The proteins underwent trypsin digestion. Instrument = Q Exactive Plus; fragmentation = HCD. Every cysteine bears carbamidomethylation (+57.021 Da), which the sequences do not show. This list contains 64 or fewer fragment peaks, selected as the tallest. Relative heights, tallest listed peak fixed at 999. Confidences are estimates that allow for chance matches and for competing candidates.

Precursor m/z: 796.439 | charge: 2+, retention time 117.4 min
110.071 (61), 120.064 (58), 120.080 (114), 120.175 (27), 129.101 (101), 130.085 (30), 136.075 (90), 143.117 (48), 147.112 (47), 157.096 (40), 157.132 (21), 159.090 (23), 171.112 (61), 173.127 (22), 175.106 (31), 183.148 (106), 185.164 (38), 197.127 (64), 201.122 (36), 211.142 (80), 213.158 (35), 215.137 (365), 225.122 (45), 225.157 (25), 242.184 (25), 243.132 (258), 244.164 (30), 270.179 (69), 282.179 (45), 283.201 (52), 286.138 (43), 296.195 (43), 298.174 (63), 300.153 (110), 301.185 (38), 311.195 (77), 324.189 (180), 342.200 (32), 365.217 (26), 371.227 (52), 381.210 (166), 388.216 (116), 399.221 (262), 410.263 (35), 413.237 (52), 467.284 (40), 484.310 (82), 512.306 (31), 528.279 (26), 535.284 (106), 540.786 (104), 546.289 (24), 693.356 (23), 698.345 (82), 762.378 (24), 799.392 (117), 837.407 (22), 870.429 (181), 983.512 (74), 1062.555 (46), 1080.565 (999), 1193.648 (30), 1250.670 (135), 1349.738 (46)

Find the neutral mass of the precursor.
1590.863 Da, the result of (m/z minus 1.00728) times 2.

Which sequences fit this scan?
EIVGLPLATYFSGPK
Conf.: very high
Alternative assignments: n/a

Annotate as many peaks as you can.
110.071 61 ?
120.064 58 ?
120.080 114 immonium F
120.175 27 ?
129.101 101 y1-H2O
130.085 30 y1-NH3
136.075 90 immonium Y
143.117 48 GL-CO internal
147.112 47 y1
157.096 40 VG internal
157.132 21 ?
159.090 23 ?
171.112 61 GL internal
173.127 22 ?
175.106 31 ?
183.148 106 LP-CO internal
185.164 38 IV-CO internal
197.127 64 ?
201.122 36 ?
211.142 80 LP internal
213.158 35 IV internal
215.137 365 a2
225.122 45 b2-H2O
225.157 25 ?
242.184 25 ?
243.132 258 b2
244.164 30 y2
270.179 69 IVG internal
282.179 45 PLA internal
283.201 52 ?
286.138 43 ?
296.195 43 ?
298.174 63 ?
300.153 110 ?
301.185 38 y3
311.195 77 ?
324.189 180 b3-H2O
342.200 32 b3
365.217 26 ?
371.227 52 a4
381.210 166 b4-H2O
388.216 116 y4
399.221 262 b4
410.263 35 ?
413.237 52 ?
467.284 40 ?
484.310 82 a5
512.306 31 b5
528.279 26 ?
535.284 106 y5
540.786 104 y10++
546.289 24 PLATY internal
693.356 23 PLATYF internal
698.345 82 y6
762.378 24 ?
799.392 117 y7
837.407 22 ?
870.429 181 y8
983.512 74 y9
1062.555 46 y10-H2O
1080.565 999 y10
1193.648 30 y11
1250.670 135 y12
1349.738 46 y13

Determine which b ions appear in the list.
b2, b3, b4 and b5.

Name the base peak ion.
That's y10 at m/z 1080.565, in other words the last 10 residues (PLATYFSGPK), charge 1+.

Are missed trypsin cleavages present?
No, none.

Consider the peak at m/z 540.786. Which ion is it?
The m/z 540.786 peak is y10++, meaning the last 10 residues (PLATYFSGPK), charge 2+.